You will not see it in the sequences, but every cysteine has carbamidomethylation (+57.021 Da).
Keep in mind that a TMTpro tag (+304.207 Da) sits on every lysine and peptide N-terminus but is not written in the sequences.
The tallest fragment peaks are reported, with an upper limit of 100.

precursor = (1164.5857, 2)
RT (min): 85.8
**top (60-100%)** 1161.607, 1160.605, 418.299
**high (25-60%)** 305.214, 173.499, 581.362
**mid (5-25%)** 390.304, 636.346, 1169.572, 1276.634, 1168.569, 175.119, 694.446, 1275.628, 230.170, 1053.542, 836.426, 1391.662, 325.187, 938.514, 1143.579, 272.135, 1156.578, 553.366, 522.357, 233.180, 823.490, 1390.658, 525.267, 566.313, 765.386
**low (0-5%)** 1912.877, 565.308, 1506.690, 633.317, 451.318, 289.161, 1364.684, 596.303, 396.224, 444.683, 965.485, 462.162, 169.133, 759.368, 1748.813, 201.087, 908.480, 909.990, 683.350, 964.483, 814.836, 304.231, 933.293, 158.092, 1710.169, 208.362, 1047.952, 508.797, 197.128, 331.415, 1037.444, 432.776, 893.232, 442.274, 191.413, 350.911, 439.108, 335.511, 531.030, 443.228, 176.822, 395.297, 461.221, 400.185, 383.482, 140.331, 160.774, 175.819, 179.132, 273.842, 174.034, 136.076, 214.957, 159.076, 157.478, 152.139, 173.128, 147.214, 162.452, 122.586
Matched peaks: 175.119 y(1); 289.161 y(2); 565.308 y(4); 636.346 y(5); 765.386 y(6); 836.426 y(7); 964.483 y(8); 1160.605 y(10); 1275.628 y(11); 1390.658 y(12); 418.299 b(1); 581.362 b(2); 694.446 b(3); 823.490 b(4); 938.514 b(5); 1053.542 b(6); 1168.569 b(7); 1364.684 b(9); 158.092 y(1)-NH3; 272.135 y(2)-NH3; 1143.579 y(10)-NH3; 390.304 a(1); 553.366 a(2); 169.133 internal PV-CO; 197.128 internal PV; 201.087 internal AE; 325.187 internal PVQ; 396.224 internal PVQA; 400.185 internal QAEA; 525.267 internal PVQAE; 596.303 internal PVQAEA; 136.076 Y immonium; 305.214 tag ion; 965.485 y(8) 13C; 1161.607 y(10) 13C; 1169.572 b(7) 13C; 1276.634 y(11) 13C; 1391.662 y(12) 13C
Sequence: LYLEDDDPVQAEAYINR (high)
Modifications: only the fixed ones | Chemical formula: C97[13C]7H159N23[15N]2O35 | Error: -1.6 ppm | Share of listed intensity explained: 75% | Cleavages seen: 14 of 16 | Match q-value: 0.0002 | From protein: COP9 signalosome complex subunit 4 (Cops4, Q68FS2) | Species: Rattus norvegicus | Observed mass: 2327.157 Da | Order not fixed by the main ion series: P8-V9, Y14-I15

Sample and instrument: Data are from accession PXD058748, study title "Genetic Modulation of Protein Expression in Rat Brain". Source organism: Rattus norvegicus. Sample details: material: whole brain. Enzyme used for proteolysis: trypsin. Precursors were fragmented using HCD; instrument: Orbitrap Fusion.